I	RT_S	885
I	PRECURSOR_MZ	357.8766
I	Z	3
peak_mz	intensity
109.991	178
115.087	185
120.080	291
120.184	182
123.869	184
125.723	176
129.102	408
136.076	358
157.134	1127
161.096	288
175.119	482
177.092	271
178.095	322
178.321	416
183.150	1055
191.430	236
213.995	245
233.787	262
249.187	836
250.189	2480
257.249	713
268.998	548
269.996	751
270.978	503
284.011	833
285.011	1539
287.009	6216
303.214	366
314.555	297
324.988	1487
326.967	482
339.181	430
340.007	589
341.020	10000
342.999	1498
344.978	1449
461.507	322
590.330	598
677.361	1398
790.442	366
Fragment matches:
| m/z | ion |
|---|---|
| 157.13 | a2 |
| 175.12 | y1 |
| 303.21 | y2 |
| 339.18 | y6²⁺ |
| 590.33 | y5 |
| 677.36 | y6 |
| 790.44 | y7 |
ID: ALPLSSAEKR
Match confidence: 90%
Modified residues: none
Formula: C46H82N14O15
Precursor mass error: -0.4 ppm
Bonds covered: 5 of 9
Protein: Endoribonuclease Dicer (DICER1, Q9UPY3)
Protein positions: 1011-1020
Measured neutral mass: 1070.608 Da

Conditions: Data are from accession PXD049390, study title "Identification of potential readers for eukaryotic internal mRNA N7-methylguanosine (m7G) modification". The biological source of the sample is Homo sapiens. Recorded for this sample: strain: HepG2; material: cell lysate; extract: biotinylated RNA probe streptavidin pull-down; fraction: gel band 02. The peptides come from proteins digested with trypsin. The measurements were made on Orbitrap Fusion Lumos.